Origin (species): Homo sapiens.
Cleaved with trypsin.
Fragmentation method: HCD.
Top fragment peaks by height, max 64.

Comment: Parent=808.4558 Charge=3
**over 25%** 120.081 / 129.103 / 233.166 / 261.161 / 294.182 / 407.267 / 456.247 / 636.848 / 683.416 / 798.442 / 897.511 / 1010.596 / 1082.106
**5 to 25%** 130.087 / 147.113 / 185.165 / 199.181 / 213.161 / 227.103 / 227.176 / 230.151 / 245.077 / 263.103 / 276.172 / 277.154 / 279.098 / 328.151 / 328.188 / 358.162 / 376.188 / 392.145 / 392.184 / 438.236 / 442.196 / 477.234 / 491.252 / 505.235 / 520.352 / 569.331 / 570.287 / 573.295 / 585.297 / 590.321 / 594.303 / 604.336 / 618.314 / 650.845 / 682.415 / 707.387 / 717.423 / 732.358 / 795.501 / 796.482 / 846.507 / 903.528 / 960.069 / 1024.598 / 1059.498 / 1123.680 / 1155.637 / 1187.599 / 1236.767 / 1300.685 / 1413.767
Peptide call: LFDEINPETKLILVDYILFK, 0.99
PTMs: none
Calculated mass: 2422.3400 Da
Precursor error: +2.3 ppm
Bonds covered: 17 of 19
From protein: Protein Z-dependent protease inhibitor (SERPINA10, Q9UK55)
Location: 220-239
Protein's organism: Homo sapiens
Neutral mass: 2422.346 Da
Order not shown by the fragments: P7-T9
Fragment ions: 147.113 y1; 294.182 y2; 407.267 y3; 520.352 y4; 683.416 y5; 798.442 y6; 897.511 y7; 1010.596 y8; 1123.680 y9; 1236.767 y10; 846.507 y14²⁺; 903.528 y15²⁺; 960.069 y16²⁺; 1024.598 y17²⁺; 1082.106 y18²⁺; 1155.637 y19²⁺; 261.161 b2; 376.188 b3; 505.235 b4; 618.314 b5; 732.358 b6; 1059.498 b9; 1187.599 b10; 594.303 b10²⁺; 1300.685 b11; 650.845 b11²⁺; 1413.767 b12; 707.387 b12²⁺; 129.103 y1-H2O; 130.087 y1-NH3; 276.172 y2-H2O; 277.154 y2-NH3; 585.297 b10-H2O²⁺; 233.166 a2; 477.234 a4; 590.321 a5; 185.165 internal-LV-CO; 199.181 internal-LI-CO; 213.161 internal-LV; 227.103 internal-PE; 227.176 internal-LI; 230.151 internal-TK; 245.077 internal-DE; 263.103 internal-FD; 279.098 internal-DY; 328.151 internal-PET; 328.188 internal-LVD; 358.162 internal-DEI; 392.145 internal-FDE; 392.184 internal-DYI; 442.196 internal-NPET; 456.247 internal-PETK; 491.252 internal-LVDY; 569.331 internal-PETKL; 682.415 internal-PETKLI; 120.081 F immonium